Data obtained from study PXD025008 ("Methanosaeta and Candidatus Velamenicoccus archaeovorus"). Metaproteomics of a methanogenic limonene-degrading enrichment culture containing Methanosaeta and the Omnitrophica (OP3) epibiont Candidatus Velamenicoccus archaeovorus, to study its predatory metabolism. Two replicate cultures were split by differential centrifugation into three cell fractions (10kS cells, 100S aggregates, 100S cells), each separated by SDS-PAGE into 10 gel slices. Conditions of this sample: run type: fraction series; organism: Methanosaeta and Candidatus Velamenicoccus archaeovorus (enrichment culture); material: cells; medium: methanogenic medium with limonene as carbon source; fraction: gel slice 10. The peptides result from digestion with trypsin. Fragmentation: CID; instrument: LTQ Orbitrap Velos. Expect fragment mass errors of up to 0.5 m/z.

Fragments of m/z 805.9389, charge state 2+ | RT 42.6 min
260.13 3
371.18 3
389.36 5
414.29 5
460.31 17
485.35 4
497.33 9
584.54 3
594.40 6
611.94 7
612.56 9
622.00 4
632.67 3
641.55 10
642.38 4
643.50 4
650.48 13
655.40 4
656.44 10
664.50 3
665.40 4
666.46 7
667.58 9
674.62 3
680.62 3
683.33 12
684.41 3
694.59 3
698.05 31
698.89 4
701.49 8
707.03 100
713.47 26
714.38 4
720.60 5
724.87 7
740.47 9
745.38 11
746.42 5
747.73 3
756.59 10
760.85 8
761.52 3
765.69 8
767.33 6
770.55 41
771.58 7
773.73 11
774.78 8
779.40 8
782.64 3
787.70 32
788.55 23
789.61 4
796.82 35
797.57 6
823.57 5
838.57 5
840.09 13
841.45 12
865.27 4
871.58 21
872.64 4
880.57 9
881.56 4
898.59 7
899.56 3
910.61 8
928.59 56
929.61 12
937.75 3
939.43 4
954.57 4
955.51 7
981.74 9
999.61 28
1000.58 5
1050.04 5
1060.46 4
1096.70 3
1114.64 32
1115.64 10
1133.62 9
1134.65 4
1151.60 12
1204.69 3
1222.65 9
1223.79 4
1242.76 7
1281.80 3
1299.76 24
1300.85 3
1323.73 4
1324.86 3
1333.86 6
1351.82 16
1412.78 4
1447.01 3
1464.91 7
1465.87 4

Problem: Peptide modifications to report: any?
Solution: Nope.

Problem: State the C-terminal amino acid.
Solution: That is lysine (K).

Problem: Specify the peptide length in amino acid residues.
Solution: Its length is 17 residues.

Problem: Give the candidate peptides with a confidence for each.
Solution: {"VVLGQDAGTGGPVAELK": 0.99}

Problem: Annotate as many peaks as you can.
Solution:
y2: 260.13
y3: 389.36
y4: 460.31
b5: 497.33
b6-H2O: 594.40
y13++: 622.00
y14-H2O++: 641.55
y14++: 650.48
a7: 655.40
y6: 656.44
b7-H2O: 665.40
b7-NH3: 666.46
b7: 683.33
b7 M+1: 684.41
y15-H2O++: 698.05
y15++: 707.03
y7: 713.47
y7 M+1: 714.38
b8: 740.47
y16++: 756.59
y8: 770.55
y8 M+1: 771.58
p-H2O++: 796.82
b9-H2O: 823.57
b9: 841.45
y9: 871.58
y9 M+1: 872.64
b10-H2O: 880.57
b10: 898.59
b10 M+1: 899.56
y10-H2O: 910.61
y10: 928.59
y10 M+1: 929.61
b11: 955.51
y11: 999.61
y11 M+1: 1000.58
y12-H2O: 1096.70
y12: 1114.64
y12 M+1: 1115.64
b13-H2O: 1133.62
b13: 1151.60
b14-H2O: 1204.69
b14: 1222.65
b14 M+1: 1223.79
y13: 1242.76
y14-H2O: 1281.80
y14: 1299.76
y14 M+1: 1300.85
a15: 1323.73
b15: 1351.82
y15: 1412.78
b16: 1464.91
b16 M+1: 1465.87